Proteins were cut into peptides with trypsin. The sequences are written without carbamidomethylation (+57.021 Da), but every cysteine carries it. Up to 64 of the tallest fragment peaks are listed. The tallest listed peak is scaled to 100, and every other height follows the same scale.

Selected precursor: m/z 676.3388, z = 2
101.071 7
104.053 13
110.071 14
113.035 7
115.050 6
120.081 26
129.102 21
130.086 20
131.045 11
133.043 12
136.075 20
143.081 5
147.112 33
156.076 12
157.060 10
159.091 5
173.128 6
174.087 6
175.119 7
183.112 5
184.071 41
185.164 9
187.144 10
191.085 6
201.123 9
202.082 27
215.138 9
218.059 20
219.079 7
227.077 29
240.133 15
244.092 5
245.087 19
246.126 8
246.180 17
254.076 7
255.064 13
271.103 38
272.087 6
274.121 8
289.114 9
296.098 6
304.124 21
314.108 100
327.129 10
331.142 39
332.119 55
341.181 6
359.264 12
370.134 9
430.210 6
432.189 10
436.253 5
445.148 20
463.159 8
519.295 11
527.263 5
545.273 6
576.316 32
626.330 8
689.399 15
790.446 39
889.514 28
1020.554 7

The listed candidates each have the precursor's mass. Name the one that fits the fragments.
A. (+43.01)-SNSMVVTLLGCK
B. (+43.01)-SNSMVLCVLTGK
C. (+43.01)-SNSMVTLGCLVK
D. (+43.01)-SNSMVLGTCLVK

Answer: C

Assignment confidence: fairly high
Peak labels: 104.053 imm(M); 129.102 y1-H2O; 130.086 y1-NH3; 131.045 b1; 133.043 imm(C(cam)); 147.112 y1; 173.128 internal VT-CO; 174.087 internal NS-CO; 183.112 internal VT-H2O; 184.071 internal NS-H2O; 187.144 internal TL-CO; 191.085 internal SM-CO; 201.123 internal VT; 202.082 internal NS; 215.138 internal TL; 218.059 internal GC; 219.079 internal SM; 227.077 b2-H2O; 245.087 b2; 246.126 internal CL-CO; 246.180 y2; 274.121 internal CL; 304.124 a3; 314.108 b3-H2O; 331.142 internal LGC; 332.119 b3; 359.264 y3; 430.210 internal GCLV; 432.189 internal NSMV; 436.253 y8-H2O²⁺; 445.148 b4-H2O; 463.159 b4; 519.295 y4; 576.316 y5; 689.399 y6; 790.446 y7; 889.514 y8; 1020.554 y9